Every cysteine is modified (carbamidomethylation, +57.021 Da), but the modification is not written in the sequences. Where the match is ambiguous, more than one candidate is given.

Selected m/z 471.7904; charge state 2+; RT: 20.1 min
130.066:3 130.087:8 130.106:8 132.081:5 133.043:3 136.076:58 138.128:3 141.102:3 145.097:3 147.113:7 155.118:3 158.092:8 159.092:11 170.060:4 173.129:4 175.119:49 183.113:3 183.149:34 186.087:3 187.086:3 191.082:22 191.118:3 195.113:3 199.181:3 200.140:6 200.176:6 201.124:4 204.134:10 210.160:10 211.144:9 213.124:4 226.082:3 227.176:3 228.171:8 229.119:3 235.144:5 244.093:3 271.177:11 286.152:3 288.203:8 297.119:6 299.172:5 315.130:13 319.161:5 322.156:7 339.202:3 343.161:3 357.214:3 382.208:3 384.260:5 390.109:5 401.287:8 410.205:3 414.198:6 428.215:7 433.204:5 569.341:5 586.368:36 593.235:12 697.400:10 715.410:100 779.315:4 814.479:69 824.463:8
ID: KVENALIR, firm, 99%
Modified residues: none
Calculated monoisotopic mass: 941.5658 Da
Precursor mass error: +0.5 ppm
Bonds covered: 6 of 7
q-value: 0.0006
Protein: Vitamin K-dependent protein S (PROS1, A0A3Q2HAN3)
Protein positions: 670-677
Species: Equus caballus
Residues the ladder does not order: N4-A5
Fragment assignments:
130.066 3 ?
130.087 8 ?
130.106 8 ?
132.081 5 ?
133.043 3 ?
136.076 58 ?
138.128 3 ?
141.102 3 ?
145.097 3 ?
147.113 7 ?
155.118 3 ?
158.092 8 y1-NH3
159.092 11 ?
170.060 4 ?
173.129 4 ?
175.119 49 y1
183.113 3 ?
183.149 34 ?
186.087 3 NA internal
187.086 3 ?
191.082 22 ?
191.118 3 ?
195.113 3 ?
199.181 3 LI-CO internal
200.140 6 ?
200.176 6 a2
201.124 4 VE-CO internal
204.134 10 ?
210.160 10 b2-H2O
211.144 9 b2-NH3
213.124 4 ?
226.082 3 EN-H2O internal
227.176 3 LI internal
228.171 8 b2
229.119 3 VE internal
235.144 5 ?
244.093 3 EN internal
271.177 11 y2-NH3
286.152 3 ?
288.203 8 y2
297.119 6 ENA-H2O internal
299.172 5 NAL internal
315.130 13 ENA internal
319.161 5 ?
322.156 7 ?
339.202 3 b3-H2O
343.161 3 VEN internal
357.214 3 b3
382.208 3 ?
384.260 5 y3-NH3
390.109 5 ?
401.287 8 y3
410.205 3 ?
414.198 6 VENA internal
428.215 7 ENAL internal
433.204 5 ?
569.341 5 y5-NH3
586.368 36 y5
593.235 12 ?
697.400 10 y6-H2O
715.410 100 y6
779.315 4 ?
814.479 69 y7
824.463 8 ?

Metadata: Organism of origin: Equus caballus. Sample conditions: material: synovial fluid; health: osteochondrosis; extract: ProteoMiner low-abundance protein enrichment, on-bead tryptic digest. Proteins were digested with trypsin. Instrument used: Q Exactive.